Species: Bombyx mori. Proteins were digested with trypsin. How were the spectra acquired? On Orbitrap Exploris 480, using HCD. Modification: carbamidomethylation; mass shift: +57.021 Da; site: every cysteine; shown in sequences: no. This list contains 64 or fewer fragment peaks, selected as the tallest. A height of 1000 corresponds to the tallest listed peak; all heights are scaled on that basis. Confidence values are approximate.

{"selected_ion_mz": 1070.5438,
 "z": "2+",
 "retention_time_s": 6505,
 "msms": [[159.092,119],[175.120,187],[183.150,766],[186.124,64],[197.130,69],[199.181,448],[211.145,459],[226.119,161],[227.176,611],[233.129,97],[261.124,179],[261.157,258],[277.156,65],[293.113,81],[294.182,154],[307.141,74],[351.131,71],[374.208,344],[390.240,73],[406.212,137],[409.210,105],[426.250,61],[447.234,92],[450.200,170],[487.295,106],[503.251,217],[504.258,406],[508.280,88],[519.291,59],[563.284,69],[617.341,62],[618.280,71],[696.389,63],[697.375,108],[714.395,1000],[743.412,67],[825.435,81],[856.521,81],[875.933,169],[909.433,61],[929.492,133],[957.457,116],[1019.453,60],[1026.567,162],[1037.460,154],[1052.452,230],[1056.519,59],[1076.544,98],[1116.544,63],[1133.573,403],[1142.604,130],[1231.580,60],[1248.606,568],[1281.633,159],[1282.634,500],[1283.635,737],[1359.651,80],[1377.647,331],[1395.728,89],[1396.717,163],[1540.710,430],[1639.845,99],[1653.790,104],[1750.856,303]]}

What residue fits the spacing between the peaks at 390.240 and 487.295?
The two peaks differ by 97.055; this matches proline (P), residue mass 97.053.

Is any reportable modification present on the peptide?
Yes, deamidation on N8.

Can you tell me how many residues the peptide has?
It has 18 residues.

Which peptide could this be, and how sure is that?
1. ILYPIYEN(deam)GFSQPIGWNK (0.99)

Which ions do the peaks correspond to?
159.092 W immonium, 183.150 int PI-CO, 199.181 a2, 211.145 int PI, 226.119 int QP, 227.176 b2, 233.129 int YP-CO, 261.124 int YP, 261.157 y2, 277.156 int LY, 293.113 int YE, 374.208 int LYP, 390.240 b3, 447.234 y3, 487.295 b4, 503.251 int PIYE, 504.258 y4, 617.341 y5, 618.280 int PIYEN(deam), 697.375 y6-NH3, 714.395 y6, 825.435 y7-NH3, 875.933 y15++, 929.492 y8, 957.457 y16++, 1076.544 y9, 1116.544 y10-NH3, 1133.573 y10, 1231.580 y11-NH3, 1248.606 y11, 1359.651 y12-H2O, 1377.647 y12, 1540.710 y13, 1653.790 y14, 1750.856 y15

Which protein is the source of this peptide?
Hemolin (A0A8R1WM82), residues 758 to 775; number of other genes with the same peptide: 1.